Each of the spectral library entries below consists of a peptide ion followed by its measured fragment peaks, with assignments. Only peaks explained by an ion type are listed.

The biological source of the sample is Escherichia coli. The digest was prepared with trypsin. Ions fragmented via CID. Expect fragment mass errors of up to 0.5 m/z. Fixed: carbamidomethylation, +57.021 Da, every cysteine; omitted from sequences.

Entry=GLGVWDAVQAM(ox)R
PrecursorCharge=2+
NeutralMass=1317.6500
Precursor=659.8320
mass	I	Annotation
299.16	14	a4
327.11	16	b4
393.14	14	y3
496.84	18	y8^2+
513.18	28	b5
521.12	41	y4
546.26	13	y9^2+
620.25	24	y5
628.24	21	b6
650.49	36	prec-18^2+
691.26	26	y6
699.17	9	b7
780.30	13	b8-18
798.31	20	b8
806.25	47	y7
807.24	14	y7 isotope
926.36	14	b9
992.37	100	y8
993.35	29	y8 isotope
1144.38	9	b11
Confidence: 99%

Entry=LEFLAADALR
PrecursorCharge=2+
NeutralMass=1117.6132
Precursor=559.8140
mass	I	Annotation
243.13	17	b2
390.09	17	b3
438.72	21	y8^2+
474.25	26	y4
503.16	23	b4 or y9^2+
545.26	55	y5
546.19	17	y5 isotope
550.90	100	prec-18^2+
574.19	16	b5
616.25	48	y6
617.19	15	y6 isotope
729.36	19	y7
876.39	74	y8
877.42	20	y8 isotope
Confidence: 99%

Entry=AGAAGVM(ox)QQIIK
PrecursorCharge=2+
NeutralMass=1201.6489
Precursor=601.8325
mass	I	Annotation
243.10	21	y2-17 or a4
260.19	10	y2
271.07	10	b4
356.15	15	y3-17
373.27	13	y3
427.18	25	b6
501.24	15	y4
502.33	36	y9^2+
566.17	25	y11^2+
574.10	13	b7
592.52	100	prec-18^2+
629.32	11	y5
776.32	49	y6
777.29	10	y6 isotope
830.21	11	b9
875.38	16	y7
932.36	52	y8
933.38	14	y8 isotope
943.34	18	b10
944.23	11	b10 isotope
1056.38	25	b11
Confidence: 99%

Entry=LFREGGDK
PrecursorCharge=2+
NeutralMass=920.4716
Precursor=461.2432
mass	I	Annotation
244.15	12	y5-18^2+ or y2-18
261.08	19	b2
376.07	6	y4
404.47	14	y7^2+
417.22	12	b3
546.23	10	b4
661.21	100	y6
662.19	47	y6 isotope
775.25	14	b7
808.23	14	y7
809.26	8	y7 isotope
Confidence: 98%

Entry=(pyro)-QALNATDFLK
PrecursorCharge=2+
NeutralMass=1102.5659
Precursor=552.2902
mass	I	Annotation
410.06	27	b4
461.18	24	y8^2+
481.14	65	b5
482.13	13	b5 isotope
504.18	16	y4-18
522.22	20	y4
543.05	100	prec-18^2+
582.20	14	b6
623.21	60	y5
694.25	45	y6
808.26	18	y7
957.38	46	b9
Confidence: 99%